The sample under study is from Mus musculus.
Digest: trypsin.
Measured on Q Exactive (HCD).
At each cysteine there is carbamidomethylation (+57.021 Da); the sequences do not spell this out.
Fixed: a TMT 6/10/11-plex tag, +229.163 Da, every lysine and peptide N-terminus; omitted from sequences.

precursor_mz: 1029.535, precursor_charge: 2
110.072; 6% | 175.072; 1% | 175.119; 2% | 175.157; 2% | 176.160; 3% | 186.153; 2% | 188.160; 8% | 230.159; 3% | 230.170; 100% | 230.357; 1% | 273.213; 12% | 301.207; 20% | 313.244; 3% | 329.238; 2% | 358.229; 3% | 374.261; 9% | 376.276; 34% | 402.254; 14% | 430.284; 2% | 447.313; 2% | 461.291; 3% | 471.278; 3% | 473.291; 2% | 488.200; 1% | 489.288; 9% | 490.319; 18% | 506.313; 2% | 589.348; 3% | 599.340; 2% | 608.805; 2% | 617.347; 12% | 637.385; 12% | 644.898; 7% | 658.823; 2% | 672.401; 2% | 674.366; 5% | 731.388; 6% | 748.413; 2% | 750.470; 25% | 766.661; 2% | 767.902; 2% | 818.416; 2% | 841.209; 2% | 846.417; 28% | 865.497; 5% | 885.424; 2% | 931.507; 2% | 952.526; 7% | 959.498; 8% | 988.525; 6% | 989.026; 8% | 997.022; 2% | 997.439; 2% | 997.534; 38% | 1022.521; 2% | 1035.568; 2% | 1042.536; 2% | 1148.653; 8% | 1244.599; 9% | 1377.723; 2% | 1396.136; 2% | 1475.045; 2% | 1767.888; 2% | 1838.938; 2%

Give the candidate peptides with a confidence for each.
ATSQGGDLM[+15.9949]SDLFNK
P(correct): 99%

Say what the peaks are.
whole tag at 230.170 | a1 at 273.213 | b1 at 301.207 | a2 at 374.261 | y1 at 376.276 | b2 at 402.254 | a3 at 461.291 | b3-H2O at 471.278 | y2-NH3 at 473.291 | b3 at 489.288 | y2 at 490.319 | a4 at 589.348 | b4-H2O at 599.340 | b4 at 617.347 | y3 at 637.385 | b5 at 674.366 | b6 at 731.388 | y4 at 750.470 | a7 at 818.416 | b7 at 846.417 | y5 at 865.497 | a8 at 931.507 | y6 at 952.526 | b8 at 959.498 | parent-CH4SO++ at 997.534 | y7-CH4SO at 1035.568 | b9-CH4SO at 1042.536 | y8-CH4SO at 1148.653 | b11-CH4SO at 1244.599 | y11-CH4SO at 1377.723